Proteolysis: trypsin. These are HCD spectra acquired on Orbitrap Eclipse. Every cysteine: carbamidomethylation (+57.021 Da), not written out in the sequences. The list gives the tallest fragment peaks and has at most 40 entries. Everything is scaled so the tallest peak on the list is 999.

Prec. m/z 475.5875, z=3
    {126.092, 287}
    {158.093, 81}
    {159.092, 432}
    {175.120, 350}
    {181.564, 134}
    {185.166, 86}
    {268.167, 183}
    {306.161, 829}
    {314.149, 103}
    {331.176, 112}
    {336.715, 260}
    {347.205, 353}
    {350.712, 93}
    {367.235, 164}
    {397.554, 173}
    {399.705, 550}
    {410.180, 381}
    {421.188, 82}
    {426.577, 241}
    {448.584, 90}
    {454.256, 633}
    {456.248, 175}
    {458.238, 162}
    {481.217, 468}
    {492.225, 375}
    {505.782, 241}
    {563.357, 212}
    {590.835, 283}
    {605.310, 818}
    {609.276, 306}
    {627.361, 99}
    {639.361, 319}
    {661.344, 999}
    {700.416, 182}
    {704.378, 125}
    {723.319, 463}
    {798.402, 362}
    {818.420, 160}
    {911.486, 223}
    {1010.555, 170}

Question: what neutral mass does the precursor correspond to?
It comes to 1423.741 Da, via (m/z − 1.00728) × 3.

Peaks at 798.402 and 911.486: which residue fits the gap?
gap=113.084; residue=leucine or isoleucine (L/I); residue mass=113.084

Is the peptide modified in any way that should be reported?
Yes. Modification(s): oxidation on M1 and acetylation on K3.

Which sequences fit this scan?
1) M[Oxidation]PK[Acetyl]VIHWQATR - 0.99

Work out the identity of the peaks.
126.092 is K(ac)-NH3 immonium; 158.093 is y1-NH3; 159.092 is W immonium; 175.120 is y1; 268.167 is int(PK[Acetyl]); 331.176 is y5++; 347.205 is y3; 367.235 is int(PK[Acetyl]V); 399.705 is y6++; 426.577 is y10+++; 454.256 is precursor-CH4SO+++; 456.248 is y7++; 458.238 is y4-NH3; 505.782 is y8++; 563.357 is b5-CH4SO; 590.835 is y9++; 627.361 is b5; 639.361 is y10++; 661.344 is y5; 700.416 is b6-CH4SO; 798.402 is y6; 911.486 is y7; 1010.555 is y8